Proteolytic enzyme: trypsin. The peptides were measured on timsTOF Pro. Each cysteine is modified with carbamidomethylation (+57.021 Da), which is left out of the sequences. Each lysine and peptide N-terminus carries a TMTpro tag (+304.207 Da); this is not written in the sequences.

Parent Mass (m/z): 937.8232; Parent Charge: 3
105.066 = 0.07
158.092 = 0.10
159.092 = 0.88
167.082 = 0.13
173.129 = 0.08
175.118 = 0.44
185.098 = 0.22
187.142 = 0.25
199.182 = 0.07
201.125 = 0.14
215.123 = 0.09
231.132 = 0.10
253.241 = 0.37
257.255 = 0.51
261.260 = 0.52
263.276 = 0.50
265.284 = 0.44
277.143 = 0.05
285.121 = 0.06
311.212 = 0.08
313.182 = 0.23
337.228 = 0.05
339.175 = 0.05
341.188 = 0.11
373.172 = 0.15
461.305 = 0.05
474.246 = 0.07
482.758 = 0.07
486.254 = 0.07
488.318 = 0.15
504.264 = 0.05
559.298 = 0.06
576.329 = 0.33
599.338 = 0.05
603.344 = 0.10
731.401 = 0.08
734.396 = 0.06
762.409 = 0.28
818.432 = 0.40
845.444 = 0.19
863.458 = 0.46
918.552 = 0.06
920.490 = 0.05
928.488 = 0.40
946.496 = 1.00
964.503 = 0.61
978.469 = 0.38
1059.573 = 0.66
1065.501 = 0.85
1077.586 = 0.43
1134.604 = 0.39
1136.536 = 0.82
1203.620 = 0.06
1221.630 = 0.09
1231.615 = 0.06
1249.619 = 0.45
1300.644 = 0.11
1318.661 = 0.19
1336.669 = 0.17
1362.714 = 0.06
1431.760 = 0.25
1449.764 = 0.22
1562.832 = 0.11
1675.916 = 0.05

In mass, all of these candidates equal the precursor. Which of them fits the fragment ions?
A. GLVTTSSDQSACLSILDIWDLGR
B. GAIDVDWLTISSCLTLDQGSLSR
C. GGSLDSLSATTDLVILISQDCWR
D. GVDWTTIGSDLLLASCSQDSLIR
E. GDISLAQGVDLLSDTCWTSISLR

Choice D, GVDWTTIGSDLLLASCSQDSLIR. Matched b and y ion counts: 1 for A, 4 for B, 2 for C, 22 for D and 2 for E.

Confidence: 0.99
Annotation:
m/z 175.118: y1
m/z 488.318: y4
m/z 603.344: y5
m/z 731.401: y6
m/z 818.432: y7
m/z 978.469: y8
m/z 1065.501: y9
m/z 1136.536: y10
m/z 1249.619: y11
m/z 1362.714: y12
m/z 461.305: b2
m/z 576.329: b3
m/z 762.409: b4
m/z 863.458: b5
m/z 964.503: b6
m/z 1077.586: b7
m/z 1134.604: b8
m/z 1221.630: b9
m/z 1336.669: b10
m/z 1449.764: b11
m/z 1562.832: b12
m/z 1675.916: b13
m/z 158.092: y1-NH3
m/z 1231.615: y11-H2O
m/z 845.444: b5-H2O
m/z 946.496: b6-H2O
m/z 1059.573: b7-H2O
m/z 1203.620: b9-H2O
m/z 1318.661: b10-H2O
m/z 1431.760: b11-H2O
m/z 173.129: internal-SL-CO
m/z 201.125: internal-SL
m/z 373.172: internal-IGSD
m/z 159.092: Imm-W